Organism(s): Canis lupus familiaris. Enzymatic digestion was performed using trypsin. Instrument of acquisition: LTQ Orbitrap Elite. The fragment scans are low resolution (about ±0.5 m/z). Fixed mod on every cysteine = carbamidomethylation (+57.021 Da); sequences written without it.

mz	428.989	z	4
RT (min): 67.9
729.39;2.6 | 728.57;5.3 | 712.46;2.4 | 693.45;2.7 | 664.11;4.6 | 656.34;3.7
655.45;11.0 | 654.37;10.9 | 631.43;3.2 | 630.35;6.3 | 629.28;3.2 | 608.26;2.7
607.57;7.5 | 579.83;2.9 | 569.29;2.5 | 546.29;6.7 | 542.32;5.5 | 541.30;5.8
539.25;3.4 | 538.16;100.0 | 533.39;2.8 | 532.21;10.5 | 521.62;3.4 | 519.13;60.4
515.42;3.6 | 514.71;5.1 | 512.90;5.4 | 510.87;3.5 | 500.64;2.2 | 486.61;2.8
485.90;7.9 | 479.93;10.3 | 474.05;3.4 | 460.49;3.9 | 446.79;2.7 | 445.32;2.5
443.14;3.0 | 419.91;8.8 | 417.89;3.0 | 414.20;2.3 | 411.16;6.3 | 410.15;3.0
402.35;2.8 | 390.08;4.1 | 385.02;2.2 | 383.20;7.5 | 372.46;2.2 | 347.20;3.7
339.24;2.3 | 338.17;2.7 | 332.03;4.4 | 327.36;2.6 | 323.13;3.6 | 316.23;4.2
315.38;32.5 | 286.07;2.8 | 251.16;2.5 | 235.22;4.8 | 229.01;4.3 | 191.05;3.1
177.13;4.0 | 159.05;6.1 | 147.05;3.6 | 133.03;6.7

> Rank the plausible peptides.
TGVELGKPTHFTINAK [very high]

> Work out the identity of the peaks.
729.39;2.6 n/a | 728.57;5.3 n/a | 712.46;2.4 n/a | 693.45;2.7 y6 | 664.11;4.6 n/a | 656.34;3.7 n/a
655.45;11.0 n/a | 654.37;10.9 n/a | 631.43;3.2 n/a | 630.35;6.3 n/a | 629.28;3.2 n/a | 608.26;2.7 n/a
607.57;7.5 n/a | 579.83;2.9 n/a | 569.29;2.5 n/a | 546.29;6.7 y5 | 542.32;5.5 n/a | 541.30;5.8 n/a
539.25;3.4 n/a | 538.16;100.0 y15+++ | 533.39;2.8 n/a | 532.21;10.5 y15-H2O+++ | 521.62;3.4 n/a | 519.13;60.4 y14+++
515.42;3.6 n/a | 514.71;5.1 n/a | 512.90;5.4 n/a | 510.87;3.5 n/a | 500.64;2.2 n/a | 486.61;2.8 n/a
485.90;7.9 n/a | 479.93;10.3 y13-H2O+++ | 474.05;3.4 n/a | 460.49;3.9 n/a | 446.79;2.7 n/a | 445.32;2.5 y4
443.14;3.0 n/a | 419.91;8.8 n/a | 417.89;3.0 n/a | 414.20;2.3 n/a | 411.16;6.3 n/a | 410.15;3.0 n/a
402.35;2.8 n/a | 390.08;4.1 n/a | 385.02;2.2 n/a | 383.20;7.5 n/a | 372.46;2.2 n/a | 347.20;3.7 n/a
339.24;2.3 n/a | 338.17;2.7 n/a | 332.03;4.4 n/a | 327.36;2.6 n/a | 323.13;3.6 n/a | 316.23;4.2 n/a
315.38;32.5 n/a | 286.07;2.8 n/a | 251.16;2.5 n/a | 235.22;4.8 n/a | 229.01;4.3 n/a | 191.05;3.1 n/a
177.13;4.0 n/a | 159.05;6.1 b2 | 147.05;3.6 y1 | 133.03;6.7 n/a

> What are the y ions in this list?
y1, y4, y5, y6, y14 and y15.

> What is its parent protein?
Filamin A (FLNA, A0A8C0TBZ3), residues 885 to 900 (not unique: other genes encoding it, 3).